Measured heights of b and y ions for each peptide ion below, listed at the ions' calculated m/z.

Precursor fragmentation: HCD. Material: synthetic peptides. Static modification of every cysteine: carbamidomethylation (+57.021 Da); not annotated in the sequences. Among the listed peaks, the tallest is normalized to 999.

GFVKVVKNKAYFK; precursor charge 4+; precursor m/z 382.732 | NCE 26
147.113 83 y1
205.097 108 b2
216.634 4 b4(2+)
229.126 5 y3(2+)
264.644 16 y4(2+)
294.181 85 y2
300.176 7 y7(3+)
304.166 26 b3
328.692 10 y5(2+)
333.199 20 y8(3+)
357.894 14 b10(3+)
366.222 15 y9(3+)
385.713 60 y6(2+)
408.920 219 y10(3+)
412.248 8 b11(3+)
432.261 15 b4
436.771 4 b8(2+)
441.943 999 y11(3+)
449.761 168 y7(2+)
457.245 104 y3
490.966 105 y12(3+)
499.295 168 y8(2+)
500.819 34 b9(2+)
528.282 73 y4
531.329 65 b5
536.337 5 b10(2+)
548.829 545 y9(2+)
612.877 250 y10(2+)
617.869 13 b11(2+)
630.397 8 b6
656.377 22 y5
662.411 5 y11(2+)
770.420 57 y6
898.515 40 y7
997.583 11 y8
1096.651 5 y9

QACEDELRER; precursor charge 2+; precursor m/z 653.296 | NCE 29
175.119 999 y1
200.103 210 b2
304.162 197 y2
351.698 784 y5(2+)
360.134 137 b3
409.212 310 y6(2+)
473.733 69 y7(2+)
489.176 64 b4
553.748 468 y8(2+)
566.240 57 b9(2+)
573.347 264 y4
589.267 422 y9(2+)
604.203 206 b5
702.389 691 y5
817.416 227 y6
1106.490 154 y8
1131.474 398 b9
1177.527 51 y9

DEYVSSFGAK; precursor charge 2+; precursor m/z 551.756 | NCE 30
147.113 311 y1
218.150 39 y2
245.077 767 b2
275.171 141 y3
408.140 254 b3
422.240 96 y4
429.721 44 y8(2+)
509.272 169 y5
596.304 999 y6
695.372 733 y7
858.436 702 y8

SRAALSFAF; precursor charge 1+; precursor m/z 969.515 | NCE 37
166.086 170 y1
237.123 380 y2
244.140 999 b2
315.178 439 b3
386.215 498 b4
499.299 335 b5
584.308 152 y5
586.331 393 b6
733.399 250 b7
804.436 525 b8